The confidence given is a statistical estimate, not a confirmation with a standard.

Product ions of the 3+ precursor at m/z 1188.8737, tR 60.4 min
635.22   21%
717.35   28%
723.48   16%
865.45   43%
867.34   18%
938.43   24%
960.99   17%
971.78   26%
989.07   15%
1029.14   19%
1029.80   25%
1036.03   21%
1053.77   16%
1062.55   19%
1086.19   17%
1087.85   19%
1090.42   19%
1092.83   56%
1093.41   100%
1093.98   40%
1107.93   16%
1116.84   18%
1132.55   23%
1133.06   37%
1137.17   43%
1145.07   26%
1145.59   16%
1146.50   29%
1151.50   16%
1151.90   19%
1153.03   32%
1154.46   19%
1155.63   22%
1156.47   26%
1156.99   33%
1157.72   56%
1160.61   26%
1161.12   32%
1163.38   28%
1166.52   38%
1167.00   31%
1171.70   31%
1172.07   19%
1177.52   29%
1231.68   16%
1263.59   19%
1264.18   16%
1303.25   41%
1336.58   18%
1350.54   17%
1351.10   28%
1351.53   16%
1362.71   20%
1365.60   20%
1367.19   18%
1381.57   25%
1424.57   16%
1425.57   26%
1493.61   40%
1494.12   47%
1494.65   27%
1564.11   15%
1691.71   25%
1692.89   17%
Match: AFFDVHDQEGSFPGGVHLEMTGQNVTEC[+57.0215]VGGSR (very likely)
Chemical formula: C152H226N44O52S2; Precursor error: +4.4 ppm; Intensity explained: 29%; Bond coverage: 12 of 32
Peak annotations: y21^2+ (1093.41), y8 (865.45), y25^2+ (1303.25), y28^2+ (1493.61), y22^2+ (1166.52), b10 (1146.50), b25^2+ (1351.10), b6 (717.35), y17^2+ (938.43), y6 (635.22), y12 (1263.59), b21^2+ (1151.90), y29^3+ (1029.14), y26^2+ (1367.19), y27^2+ (1424.57)

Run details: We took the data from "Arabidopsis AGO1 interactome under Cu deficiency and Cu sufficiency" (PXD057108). The sample analysed here came from Arabidopsis thaliana. Seedlings grown 12 days on Cu-sufficient or Cu-deficient plates; TST-AGO1 complexes purified on Strep-Tactin XT; short SDS-PAGE, in-gel trypsin digestion, C18 desalting; nanoLC C18 60 min gradient, Orbitrap Fusion positive DDA Top50 with CID ion-trap MS/MS. The protein sample was treated with trypsin for digestion. The fragmentation method was CID, and the measurements were made on Orbitrap Fusion. Fragment tolerance: 0.5 m/z.